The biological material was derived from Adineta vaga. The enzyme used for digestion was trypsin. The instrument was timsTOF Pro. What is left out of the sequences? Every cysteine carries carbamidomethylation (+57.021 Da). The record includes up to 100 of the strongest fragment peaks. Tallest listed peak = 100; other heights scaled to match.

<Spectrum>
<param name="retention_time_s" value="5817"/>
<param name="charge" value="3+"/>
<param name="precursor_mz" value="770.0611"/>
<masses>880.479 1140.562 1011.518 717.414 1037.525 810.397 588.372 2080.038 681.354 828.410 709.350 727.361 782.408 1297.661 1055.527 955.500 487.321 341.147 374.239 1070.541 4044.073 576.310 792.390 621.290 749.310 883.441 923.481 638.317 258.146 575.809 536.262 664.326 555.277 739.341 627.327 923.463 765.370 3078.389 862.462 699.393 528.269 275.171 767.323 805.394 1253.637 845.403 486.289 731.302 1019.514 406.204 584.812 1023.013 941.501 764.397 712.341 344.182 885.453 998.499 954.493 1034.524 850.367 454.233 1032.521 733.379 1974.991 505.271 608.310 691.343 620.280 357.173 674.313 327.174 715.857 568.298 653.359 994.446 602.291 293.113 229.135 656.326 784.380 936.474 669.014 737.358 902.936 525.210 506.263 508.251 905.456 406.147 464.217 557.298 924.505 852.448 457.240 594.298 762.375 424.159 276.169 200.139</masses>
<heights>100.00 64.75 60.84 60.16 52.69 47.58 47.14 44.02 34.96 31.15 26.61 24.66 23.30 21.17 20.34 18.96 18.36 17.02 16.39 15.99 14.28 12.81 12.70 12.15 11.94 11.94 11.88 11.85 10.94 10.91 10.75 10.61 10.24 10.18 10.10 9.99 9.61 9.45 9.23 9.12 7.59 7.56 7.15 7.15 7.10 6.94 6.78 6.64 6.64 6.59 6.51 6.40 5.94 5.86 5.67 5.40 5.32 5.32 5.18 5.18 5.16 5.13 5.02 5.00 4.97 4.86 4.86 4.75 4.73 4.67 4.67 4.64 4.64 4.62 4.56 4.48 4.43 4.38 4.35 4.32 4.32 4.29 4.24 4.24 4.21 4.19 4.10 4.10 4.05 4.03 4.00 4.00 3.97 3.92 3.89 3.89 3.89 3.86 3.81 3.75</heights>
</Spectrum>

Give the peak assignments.
y2 +QK at 275.171, y3 +V at 374.239, y4 +I at 487.321, y5 +T at 588.372, y6 +E at 717.414, y7 +Y at 880.479, y8 +M at 1011.518, y8^2 at 506.263, y9 +E at 1140.562, y10 +I at 1253.637, y10^2 at 627.327, b6 at 681.354, b7 +T at 782.408, b9 +TA at 954.493, b10 +T at 1055.527, b12 +IE at 1297.661, y2-NH3 at 258.146, y7-H2O at 862.462, y18-NH3^2 at 1032.521, b6-NH3 at 664.326, b7-NH3 at 765.370, b9-H2O at 936.474, b10-H2O at 1037.525, a2 at 200.139, a6 at 653.359, int. YE at 293.113, int. PDQ at 341.147, int. TIE at 344.182, int. LPDQ at 454.233, int. PDQLT at 555.277, int. PDQLTT at 656.326

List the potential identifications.
NLPDQLTTATIEMYETIVQK
Estimated probability: 99%